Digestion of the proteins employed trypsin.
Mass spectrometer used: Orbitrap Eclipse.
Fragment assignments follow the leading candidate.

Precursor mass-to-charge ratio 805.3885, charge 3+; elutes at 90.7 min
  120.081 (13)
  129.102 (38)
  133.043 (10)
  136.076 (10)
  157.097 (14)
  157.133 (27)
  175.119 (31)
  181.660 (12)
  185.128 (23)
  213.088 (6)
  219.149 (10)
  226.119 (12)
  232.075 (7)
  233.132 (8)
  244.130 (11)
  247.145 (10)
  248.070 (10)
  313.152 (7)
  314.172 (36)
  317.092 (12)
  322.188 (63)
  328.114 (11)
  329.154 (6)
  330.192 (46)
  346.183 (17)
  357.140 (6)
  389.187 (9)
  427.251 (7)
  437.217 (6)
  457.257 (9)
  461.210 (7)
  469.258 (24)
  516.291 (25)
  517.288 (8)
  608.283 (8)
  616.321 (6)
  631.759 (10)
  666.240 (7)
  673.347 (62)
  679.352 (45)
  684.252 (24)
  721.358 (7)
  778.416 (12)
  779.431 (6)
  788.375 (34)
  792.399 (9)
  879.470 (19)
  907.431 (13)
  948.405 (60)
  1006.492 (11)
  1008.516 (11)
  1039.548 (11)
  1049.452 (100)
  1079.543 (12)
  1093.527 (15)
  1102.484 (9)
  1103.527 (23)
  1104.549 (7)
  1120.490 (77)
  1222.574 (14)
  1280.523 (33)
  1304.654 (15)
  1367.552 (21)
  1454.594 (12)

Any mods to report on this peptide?
No modification to report.

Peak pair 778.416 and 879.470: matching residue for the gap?
Gap of 101.054 observed, consistent with residue mass 101.048 for threonine (T).

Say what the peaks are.
* 175.119 = y1+ +R
* 346.183 = y3+ +GN
* 516.291 = y5+ +GL
* 679.352 = y6+ +Y
* 778.416 = y7+ +V
* 879.470 = y8+ +T
* 1008.516 = y9+ +E
* 1079.543 = y10+ +A
* 1304.654 = y13+ +PGA
* 185.128 = b2+ +AI
* 314.172 = b3+ +E
* 427.251 = b4+ +I
* 329.154 = y3-NH3+
* 157.133 = a2+
* 226.119 = int. PGA
* 328.114 = int. PDD
* 357.140 = int. PDGS
* 136.076 = Imm-Y

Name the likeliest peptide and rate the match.
AIEIPDGSPDDPGAAETVYGLGNR - 0.99
Apparently also in the isolation window: GVSSC[Carbamidomethyl]ATC[Carbamidomethyl]DGFFFR, charge 2, m/z 805.84; its peaks: b2+ 157.097, b3+ 244.130, y2+ 322.188, y3+ 469.258, y4+ 616.321, y5+ 673.347, y6+ 788.375, y7+ 948.405, y8+ 1049.452, y9+ 1120.490, y10+ 1280.523, y11+ 1367.552